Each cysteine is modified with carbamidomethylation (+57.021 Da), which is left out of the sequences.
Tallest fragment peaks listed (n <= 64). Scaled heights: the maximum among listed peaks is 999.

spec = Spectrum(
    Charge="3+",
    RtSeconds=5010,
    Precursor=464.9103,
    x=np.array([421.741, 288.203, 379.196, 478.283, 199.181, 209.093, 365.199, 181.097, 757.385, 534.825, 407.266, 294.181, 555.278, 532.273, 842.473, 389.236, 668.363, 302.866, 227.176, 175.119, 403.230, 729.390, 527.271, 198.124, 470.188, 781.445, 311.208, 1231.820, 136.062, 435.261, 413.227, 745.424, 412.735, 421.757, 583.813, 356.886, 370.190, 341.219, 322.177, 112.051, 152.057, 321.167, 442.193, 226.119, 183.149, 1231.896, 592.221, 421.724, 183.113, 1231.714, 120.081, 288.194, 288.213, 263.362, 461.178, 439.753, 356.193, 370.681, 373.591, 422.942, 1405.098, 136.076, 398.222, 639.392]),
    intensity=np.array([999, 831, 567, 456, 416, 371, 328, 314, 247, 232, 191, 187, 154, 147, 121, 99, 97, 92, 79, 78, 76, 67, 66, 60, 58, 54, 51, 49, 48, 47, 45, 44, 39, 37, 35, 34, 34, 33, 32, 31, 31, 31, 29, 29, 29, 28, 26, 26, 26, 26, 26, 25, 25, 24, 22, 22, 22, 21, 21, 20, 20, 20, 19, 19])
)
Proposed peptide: EPLILS(ph)KEDIR
Confidence: 50%
Other contenders: EPLIIS(ph)KEDIR (confidence 50%)
These differ only by I and L, which have the same mass.
Assigned peaks, taking the likeliest candidate:
y1: 175.119
y2: 288.203
y3: 403.230
y4: 532.273
y8++: 527.271
y9++: 583.813
y6-H3PO4: 729.390
y6-H3PO4++: 365.199
y7-H3PO4: 842.473
y7-H3PO4++: 421.741
y8-H3PO4++: 478.283
y9-H3PO4++: 534.825
b2-H2O: 209.093
b3-H2O: 322.177
b4-H2O: 435.261
internal-LI-CO: 199.181
internal-LI: 227.176

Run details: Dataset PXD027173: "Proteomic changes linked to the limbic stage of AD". The sample is from Homo sapiens. Recorded for this sample: material: brain tissue, entorhinal cortex; clinical group: Alzheimer's disease (Braak stage III-IV); extract: Fe(III)-IMAC phosphopeptide enrichment. The digestion used trypsin. The instrument in this experiment was Q Exactive HF; ions were fragmented by HCD.